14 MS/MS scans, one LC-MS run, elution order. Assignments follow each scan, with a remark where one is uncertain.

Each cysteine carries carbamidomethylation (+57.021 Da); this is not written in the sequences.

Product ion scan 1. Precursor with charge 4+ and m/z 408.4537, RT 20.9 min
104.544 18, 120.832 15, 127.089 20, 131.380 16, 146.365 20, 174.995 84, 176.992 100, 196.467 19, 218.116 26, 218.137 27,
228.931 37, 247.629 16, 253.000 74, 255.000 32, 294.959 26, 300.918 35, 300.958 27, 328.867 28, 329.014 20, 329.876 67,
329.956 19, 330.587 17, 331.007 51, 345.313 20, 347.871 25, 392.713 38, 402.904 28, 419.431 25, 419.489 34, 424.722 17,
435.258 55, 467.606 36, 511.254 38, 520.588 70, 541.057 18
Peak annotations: none made
Peptide candidates: unassigned
Neutral mass: 1629.786 Da

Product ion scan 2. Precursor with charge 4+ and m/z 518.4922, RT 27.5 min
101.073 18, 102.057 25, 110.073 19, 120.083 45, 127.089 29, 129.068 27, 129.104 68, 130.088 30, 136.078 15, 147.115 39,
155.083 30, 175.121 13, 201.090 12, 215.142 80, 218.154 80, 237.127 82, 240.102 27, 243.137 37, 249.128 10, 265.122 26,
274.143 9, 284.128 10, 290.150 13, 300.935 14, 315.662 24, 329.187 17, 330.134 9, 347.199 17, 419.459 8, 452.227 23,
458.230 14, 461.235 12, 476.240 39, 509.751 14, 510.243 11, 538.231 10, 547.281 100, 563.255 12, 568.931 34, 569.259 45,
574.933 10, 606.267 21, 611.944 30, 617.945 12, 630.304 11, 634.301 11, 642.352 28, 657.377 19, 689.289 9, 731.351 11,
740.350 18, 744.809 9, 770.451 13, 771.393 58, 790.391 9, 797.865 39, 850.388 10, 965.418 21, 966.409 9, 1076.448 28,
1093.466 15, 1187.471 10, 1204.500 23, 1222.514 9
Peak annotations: none made
Peptide candidates: not identified
Neutral mass: 2069.940 Da

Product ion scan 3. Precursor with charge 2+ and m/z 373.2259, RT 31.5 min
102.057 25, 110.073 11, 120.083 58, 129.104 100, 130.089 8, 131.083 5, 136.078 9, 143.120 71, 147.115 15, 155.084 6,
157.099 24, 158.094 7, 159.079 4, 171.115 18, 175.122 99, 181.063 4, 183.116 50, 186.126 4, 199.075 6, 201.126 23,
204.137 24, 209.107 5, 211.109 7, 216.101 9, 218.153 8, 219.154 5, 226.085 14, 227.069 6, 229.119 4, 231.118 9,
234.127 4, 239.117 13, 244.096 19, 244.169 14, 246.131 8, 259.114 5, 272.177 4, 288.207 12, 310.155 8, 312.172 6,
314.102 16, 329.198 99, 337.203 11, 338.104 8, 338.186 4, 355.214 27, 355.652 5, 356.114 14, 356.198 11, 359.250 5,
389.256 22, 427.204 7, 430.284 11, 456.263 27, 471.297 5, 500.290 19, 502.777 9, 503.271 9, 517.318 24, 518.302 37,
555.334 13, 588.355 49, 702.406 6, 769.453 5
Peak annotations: none made
Peptide candidates: unidentified
Neutral mass: 744.437 Da

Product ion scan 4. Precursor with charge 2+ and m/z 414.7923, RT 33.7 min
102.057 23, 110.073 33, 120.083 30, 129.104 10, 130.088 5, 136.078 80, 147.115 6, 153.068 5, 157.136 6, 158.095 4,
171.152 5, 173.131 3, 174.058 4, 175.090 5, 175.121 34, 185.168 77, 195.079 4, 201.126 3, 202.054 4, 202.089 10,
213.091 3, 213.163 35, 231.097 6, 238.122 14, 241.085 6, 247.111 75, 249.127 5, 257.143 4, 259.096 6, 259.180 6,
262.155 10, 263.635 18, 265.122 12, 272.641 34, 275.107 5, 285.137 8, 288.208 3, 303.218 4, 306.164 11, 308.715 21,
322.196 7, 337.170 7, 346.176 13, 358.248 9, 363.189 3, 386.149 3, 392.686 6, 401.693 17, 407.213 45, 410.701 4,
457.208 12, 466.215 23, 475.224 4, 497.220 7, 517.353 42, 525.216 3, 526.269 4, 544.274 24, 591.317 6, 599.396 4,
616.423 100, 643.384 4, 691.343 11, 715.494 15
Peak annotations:
m/z 175.121: y(1)
m/z 303.218: y(2)
m/z 517.353: y(4)
m/z 259.180: y(4)(2+)
m/z 616.423: y(5)
m/z 308.715: y(5)(2+)
m/z 715.494: y(6)
m/z 358.248: y(6)(2+)
m/z 213.163: b(2)
m/z 158.095: y(1)-17
m/z 599.396: y(5)-17
m/z 185.168: a(2)
Peptide candidates:
#1 LVVTLKR: moderate
Neutral mass: 827.570 Da

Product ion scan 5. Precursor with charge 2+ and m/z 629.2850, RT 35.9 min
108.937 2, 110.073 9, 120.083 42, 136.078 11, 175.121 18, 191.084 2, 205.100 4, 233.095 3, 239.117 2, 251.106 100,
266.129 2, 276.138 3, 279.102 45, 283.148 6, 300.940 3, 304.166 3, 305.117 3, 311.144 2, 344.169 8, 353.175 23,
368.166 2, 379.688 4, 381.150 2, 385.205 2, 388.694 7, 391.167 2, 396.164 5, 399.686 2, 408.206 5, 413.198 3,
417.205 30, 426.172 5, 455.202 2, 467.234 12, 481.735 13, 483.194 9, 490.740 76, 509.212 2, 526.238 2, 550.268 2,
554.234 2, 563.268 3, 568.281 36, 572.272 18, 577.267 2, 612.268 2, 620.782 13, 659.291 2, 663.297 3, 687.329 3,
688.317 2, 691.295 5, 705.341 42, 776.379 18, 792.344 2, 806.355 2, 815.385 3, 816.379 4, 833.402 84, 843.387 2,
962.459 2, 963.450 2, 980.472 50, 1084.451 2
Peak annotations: none made
Peptide candidates: not identified
Neutral mass: 1256.555 Da

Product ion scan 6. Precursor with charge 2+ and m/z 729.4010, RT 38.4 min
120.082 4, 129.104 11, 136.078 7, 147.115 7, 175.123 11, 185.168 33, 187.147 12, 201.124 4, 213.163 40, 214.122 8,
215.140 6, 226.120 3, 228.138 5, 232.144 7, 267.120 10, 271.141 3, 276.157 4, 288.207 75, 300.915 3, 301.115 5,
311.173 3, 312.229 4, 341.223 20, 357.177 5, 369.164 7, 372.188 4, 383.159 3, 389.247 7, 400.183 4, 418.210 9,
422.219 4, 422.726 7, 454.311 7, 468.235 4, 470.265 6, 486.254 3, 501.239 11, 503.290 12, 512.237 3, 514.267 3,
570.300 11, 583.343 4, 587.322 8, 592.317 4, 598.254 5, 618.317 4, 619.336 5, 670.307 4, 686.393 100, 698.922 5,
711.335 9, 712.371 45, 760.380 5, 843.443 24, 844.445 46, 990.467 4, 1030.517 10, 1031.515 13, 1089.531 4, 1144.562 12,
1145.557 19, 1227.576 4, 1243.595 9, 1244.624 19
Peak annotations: none made
Peptide candidates: not identified
Neutral mass: 1456.787 Da

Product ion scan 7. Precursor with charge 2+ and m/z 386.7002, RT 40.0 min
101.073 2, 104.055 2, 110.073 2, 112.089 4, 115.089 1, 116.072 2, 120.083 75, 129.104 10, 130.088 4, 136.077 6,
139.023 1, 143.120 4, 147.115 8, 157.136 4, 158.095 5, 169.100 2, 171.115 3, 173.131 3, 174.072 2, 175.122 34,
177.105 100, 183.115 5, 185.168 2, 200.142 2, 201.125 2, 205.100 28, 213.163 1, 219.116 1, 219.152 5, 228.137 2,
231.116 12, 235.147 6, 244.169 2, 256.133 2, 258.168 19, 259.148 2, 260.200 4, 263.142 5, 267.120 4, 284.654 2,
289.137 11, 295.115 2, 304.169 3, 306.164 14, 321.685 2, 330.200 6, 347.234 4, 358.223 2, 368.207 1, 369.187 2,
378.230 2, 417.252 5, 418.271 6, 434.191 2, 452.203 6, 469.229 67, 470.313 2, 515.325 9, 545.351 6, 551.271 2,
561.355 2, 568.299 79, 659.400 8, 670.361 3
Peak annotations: none made
Peptide candidates: unassigned
Neutral mass: 771.386 Da

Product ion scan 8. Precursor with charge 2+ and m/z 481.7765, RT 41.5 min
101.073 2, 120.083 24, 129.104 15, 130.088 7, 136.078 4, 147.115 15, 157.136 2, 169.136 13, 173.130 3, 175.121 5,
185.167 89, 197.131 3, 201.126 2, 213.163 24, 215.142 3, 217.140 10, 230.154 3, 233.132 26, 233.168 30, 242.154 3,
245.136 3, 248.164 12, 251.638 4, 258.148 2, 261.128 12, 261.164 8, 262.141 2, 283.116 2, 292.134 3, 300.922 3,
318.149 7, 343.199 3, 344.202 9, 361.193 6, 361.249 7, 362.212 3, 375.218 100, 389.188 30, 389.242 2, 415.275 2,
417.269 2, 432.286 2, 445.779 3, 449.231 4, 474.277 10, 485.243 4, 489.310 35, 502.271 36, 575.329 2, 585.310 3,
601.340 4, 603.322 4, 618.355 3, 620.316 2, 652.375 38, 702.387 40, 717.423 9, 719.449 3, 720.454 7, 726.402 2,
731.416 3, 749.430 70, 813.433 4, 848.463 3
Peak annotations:
m/z 175.121: y(1)
m/z 502.271: y(4)
m/z 251.638: y(4)(2+)
m/z 601.340: y(5)
m/z 702.387: y(6)
m/z 261.164: b(2)
m/z 362.212: b(3)
m/z 485.243: y(4)-17
m/z 344.202: b(3)-18
m/z 233.168: a(2)
m/z 120.083: immonium F
Peptide candidates:
#1 FITVPTER: low
Neutral mass: 961.538 Da
Another precursor seems to contribute: LMVTQLEK/2 at m/z 481.28, with y(1) 147.115, b(2) 245.136, y(3) 389.242, y(5) 618.355, y(6) 717.423, y(7) 848.463

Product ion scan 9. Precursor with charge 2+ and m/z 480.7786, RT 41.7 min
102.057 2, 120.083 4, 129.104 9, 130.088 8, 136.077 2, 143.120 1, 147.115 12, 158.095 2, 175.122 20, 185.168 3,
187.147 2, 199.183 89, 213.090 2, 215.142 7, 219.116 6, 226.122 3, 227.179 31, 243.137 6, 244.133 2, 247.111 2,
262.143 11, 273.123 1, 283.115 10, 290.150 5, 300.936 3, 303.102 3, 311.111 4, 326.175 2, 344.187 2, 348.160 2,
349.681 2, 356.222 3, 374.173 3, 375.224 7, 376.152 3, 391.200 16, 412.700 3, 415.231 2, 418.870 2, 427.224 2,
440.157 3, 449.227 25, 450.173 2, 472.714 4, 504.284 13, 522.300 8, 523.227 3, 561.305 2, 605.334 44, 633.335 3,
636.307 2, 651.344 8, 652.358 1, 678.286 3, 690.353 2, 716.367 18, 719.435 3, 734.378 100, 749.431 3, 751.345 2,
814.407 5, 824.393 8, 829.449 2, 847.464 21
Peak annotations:
m/z 175.122: y(1)
m/z 290.150: y(2)
m/z 391.200: y(3)
m/z 504.284: y(4)
m/z 605.334: y(5)
m/z 734.378: y(6)
m/z 847.464: y(7)
m/z 227.179: b(2)
m/z 356.222: b(3)
m/z 158.095: y(1)-17
m/z 273.123: y(2)-17
m/z 374.173: y(3)-17
m/z 244.133: y(4)-17(2+)
m/z 716.367: y(6)-18
m/z 829.449: y(7)-18
m/z 415.231: y(7)-18(2+)
m/z 199.183: a(2)
m/z 187.147: internal TL-28
m/z 215.142: internal TL
m/z 243.137: internal LE
m/z 326.175: internal LET-18
m/z 344.187: internal LET
m/z 102.057: immonium E
Peptide candidates:
#1 LLETLTDR: very high
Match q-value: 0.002 | Protein match: 7,8-dihydroneopterin aldolase (folB, A0A1D2LGS3) | Residues: 71-78 | Neutral mass: 959.543 Da
Another precursor seems to contribute: M[Oxidation]YEFLDK/2 at m/z 481.23, with y(1) 147.115, y(2) 262.143, b(2) 311.111, b(3) 440.157, y(4) 522.300, y(5) 651.344, y(6) 814.407

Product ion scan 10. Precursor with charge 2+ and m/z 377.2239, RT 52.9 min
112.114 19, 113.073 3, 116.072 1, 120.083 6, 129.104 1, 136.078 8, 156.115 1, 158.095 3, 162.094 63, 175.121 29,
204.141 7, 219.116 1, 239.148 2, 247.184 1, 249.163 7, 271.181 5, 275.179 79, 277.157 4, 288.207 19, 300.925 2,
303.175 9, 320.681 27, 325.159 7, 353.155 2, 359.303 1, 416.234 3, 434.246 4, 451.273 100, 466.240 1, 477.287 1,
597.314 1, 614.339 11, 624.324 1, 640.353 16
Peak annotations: none made
Peptide candidates: none found
Neutral mass: 752.433 Da

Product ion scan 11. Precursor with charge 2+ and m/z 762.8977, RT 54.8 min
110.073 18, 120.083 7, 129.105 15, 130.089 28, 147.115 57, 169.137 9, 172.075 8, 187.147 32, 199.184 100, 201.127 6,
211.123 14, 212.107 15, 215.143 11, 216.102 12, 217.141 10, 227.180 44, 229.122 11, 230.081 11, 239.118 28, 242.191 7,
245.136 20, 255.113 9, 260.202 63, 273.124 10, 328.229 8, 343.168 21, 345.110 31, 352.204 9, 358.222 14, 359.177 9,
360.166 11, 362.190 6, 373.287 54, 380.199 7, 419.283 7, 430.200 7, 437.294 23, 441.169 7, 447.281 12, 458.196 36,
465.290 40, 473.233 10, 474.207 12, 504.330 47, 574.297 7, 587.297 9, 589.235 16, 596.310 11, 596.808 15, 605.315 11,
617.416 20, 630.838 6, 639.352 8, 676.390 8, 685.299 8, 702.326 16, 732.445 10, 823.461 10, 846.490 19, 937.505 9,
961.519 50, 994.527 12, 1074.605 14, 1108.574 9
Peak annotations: none made
Peptide candidates: unidentified
Neutral mass: 1523.781 Da

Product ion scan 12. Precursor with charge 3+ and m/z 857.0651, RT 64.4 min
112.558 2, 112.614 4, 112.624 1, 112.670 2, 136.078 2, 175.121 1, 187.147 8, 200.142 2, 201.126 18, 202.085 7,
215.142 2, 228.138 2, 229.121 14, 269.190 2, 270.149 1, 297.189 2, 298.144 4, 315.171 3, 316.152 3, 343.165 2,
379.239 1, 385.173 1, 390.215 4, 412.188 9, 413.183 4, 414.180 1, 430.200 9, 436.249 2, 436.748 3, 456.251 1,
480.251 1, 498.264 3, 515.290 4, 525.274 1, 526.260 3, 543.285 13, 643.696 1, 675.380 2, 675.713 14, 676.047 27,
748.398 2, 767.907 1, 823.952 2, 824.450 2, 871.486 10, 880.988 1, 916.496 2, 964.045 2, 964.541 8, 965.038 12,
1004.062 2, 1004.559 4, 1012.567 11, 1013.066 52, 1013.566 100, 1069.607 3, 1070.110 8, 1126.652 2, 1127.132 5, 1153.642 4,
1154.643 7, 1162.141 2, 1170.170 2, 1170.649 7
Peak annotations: none made
Peptide candidates: unknown
Neutral mass: 2568.173 Da

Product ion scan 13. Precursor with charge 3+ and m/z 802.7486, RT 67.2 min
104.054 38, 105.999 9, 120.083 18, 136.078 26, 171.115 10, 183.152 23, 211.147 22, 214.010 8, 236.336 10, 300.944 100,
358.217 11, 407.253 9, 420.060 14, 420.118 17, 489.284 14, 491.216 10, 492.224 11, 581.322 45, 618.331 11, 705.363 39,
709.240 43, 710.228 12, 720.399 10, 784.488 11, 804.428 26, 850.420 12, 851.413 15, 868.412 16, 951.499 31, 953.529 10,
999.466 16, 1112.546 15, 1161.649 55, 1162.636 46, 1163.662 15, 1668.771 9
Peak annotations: none made
Peptide candidates: none found
Neutral mass: 2405.224 Da

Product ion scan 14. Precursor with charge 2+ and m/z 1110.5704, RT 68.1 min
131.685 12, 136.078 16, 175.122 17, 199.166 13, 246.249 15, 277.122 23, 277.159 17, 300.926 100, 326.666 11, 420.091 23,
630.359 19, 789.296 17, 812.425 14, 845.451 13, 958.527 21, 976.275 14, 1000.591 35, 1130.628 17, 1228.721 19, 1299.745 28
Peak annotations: none made
Peptide candidates: no reliable match
Neutral mass: 2219.126 Da

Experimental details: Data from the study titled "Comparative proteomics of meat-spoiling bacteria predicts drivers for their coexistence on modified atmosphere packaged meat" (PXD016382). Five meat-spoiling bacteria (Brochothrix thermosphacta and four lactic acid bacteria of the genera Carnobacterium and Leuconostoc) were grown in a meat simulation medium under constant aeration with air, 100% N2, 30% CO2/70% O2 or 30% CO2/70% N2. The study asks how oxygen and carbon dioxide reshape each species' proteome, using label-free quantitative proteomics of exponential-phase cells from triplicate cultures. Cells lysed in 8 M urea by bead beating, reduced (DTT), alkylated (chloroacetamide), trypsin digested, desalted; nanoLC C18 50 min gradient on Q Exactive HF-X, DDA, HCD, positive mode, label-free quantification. Sample conditions: material: bacterial cells; medium: meat simulation medium; time: exponential growth phase. The sample was digested using trypsin. Acquisition details: instrument Q Exactive HF-X, fragmentation HCD.